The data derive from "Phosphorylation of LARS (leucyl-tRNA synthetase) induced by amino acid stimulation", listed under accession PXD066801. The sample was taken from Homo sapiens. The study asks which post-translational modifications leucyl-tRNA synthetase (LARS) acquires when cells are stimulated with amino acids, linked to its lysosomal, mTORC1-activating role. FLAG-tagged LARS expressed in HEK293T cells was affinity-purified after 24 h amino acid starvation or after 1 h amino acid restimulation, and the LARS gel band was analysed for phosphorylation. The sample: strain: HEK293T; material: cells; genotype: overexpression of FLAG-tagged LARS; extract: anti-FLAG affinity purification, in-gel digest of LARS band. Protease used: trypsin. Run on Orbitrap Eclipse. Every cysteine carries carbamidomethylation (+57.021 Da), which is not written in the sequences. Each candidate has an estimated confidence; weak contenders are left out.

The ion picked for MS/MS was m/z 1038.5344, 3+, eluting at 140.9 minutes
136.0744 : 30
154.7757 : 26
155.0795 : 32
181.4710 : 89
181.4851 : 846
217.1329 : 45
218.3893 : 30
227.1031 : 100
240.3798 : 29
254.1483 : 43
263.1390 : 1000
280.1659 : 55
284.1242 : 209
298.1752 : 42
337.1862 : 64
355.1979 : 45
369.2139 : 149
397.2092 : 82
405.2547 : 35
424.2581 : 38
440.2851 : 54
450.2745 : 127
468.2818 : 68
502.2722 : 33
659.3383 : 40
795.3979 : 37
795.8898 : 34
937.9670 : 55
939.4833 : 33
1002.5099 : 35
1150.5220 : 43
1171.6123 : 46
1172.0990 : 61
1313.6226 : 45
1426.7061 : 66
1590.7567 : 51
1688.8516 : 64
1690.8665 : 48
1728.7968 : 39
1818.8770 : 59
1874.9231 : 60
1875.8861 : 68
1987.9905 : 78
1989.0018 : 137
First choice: GPVTIPYPLFQSHVEDLYVEGLPEGIPF
Certainty: low, 60%
Peak identities: y2 (263.14); y6 (659.34); b2 (155.08); b3 (254.15); b4 (355.20); b5 (468.28); b4-H2O (337.19); b5-H2O (450.27); a5 (440.29); int. PVT-H2O (280.17); int. PEG (284.12); int. PVT (298.18); int. EGLP (397.21); Imm-Y (136.07)